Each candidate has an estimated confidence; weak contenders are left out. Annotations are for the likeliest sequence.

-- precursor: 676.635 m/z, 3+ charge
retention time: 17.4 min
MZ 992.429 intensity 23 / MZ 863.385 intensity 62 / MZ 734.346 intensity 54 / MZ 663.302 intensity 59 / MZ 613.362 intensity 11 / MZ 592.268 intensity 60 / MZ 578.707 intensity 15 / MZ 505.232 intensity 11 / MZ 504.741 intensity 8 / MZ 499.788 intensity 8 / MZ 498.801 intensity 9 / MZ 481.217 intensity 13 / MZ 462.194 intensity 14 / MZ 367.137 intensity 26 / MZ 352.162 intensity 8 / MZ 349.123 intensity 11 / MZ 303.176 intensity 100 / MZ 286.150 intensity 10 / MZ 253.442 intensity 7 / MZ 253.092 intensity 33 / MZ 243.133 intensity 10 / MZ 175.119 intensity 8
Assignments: 175.119: y1, 243.133: LE internal, 253.092: b2, 286.150: y2-NH3, 303.176: y2, 349.123: b3-H2O, 352.162: b6-H2O^2+, 367.137: b3, 462.194: b8^2+, 505.232: y4, 592.268: y5, 663.302: y6, 734.346: y7, 863.385: y8, 992.429: y9
Proposed sequence: HDNPKESDLEEAASSDQR - firm, 99%
Backbone bonds with an ion: 11 of 17 | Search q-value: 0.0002 | Precursor neutral mass: 2026.883 Da | Residues whose order the peaks leave open: H1-D2, P4-D8, S15-D16

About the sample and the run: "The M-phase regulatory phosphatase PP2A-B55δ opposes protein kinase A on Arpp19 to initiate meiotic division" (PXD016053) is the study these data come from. Taxonomy: Xenopus laevis. Proteins were proteolysed with trypsin. The experiment used Q Exactive Plus as its mass spectrometer.